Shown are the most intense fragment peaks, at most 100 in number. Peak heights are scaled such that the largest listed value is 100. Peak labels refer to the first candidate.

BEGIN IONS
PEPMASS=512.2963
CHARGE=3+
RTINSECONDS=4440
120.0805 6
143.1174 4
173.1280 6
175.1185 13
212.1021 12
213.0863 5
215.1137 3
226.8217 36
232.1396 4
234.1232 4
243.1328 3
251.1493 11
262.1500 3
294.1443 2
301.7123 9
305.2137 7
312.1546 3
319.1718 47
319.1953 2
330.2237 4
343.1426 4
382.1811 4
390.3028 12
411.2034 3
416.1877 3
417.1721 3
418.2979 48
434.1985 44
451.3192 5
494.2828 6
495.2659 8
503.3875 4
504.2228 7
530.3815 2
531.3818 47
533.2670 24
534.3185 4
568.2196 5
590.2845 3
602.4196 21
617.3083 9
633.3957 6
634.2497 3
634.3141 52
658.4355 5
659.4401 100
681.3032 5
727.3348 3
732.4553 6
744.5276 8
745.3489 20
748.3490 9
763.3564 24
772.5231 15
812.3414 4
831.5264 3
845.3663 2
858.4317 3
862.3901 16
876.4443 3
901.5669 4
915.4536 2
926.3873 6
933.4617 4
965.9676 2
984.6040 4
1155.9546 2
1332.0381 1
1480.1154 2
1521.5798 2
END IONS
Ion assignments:
175.1185 y1 +R
232.1396 y2 +G
319.1718 y3 +S
434.1985 y4 +D
533.2670 y5 +V
634.3141 y6 +T
763.3564 y7 +E
382.1811 y7++
876.4443 y8 +L
933.4617 y9 +G
418.2979 b1 +(tmtpro)-L
531.3818 b2 +I
602.4196 b3 +A
659.4401 b4 +G
772.5231 b5 +L
901.5669 b6 +E
215.1137 y2-NH3
416.1877 y4-H2O
417.1721 y4-NH3
745.3489 y7-H2O
858.4317 y8-H2O
915.4536 y9-H2O
984.6040 b7-H2O
390.3028 a1
503.3875 a2
744.5276 a5
243.1328 internal LE
305.2137 tag ion
Assignment: (tmtpro)-LIAGLETVDSGR
Reliability: high, 99%
Modifications: a TMTpro tag on the N-terminus; Chemical formula: C60[13C]7H116N16[15N]2O22; Precursor error: -1.1 ppm; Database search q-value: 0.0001; Neutral mass: 1533.867 Da

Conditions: Proteolysis: trypsin. The instrument was Orbitrap Fusion Lumos.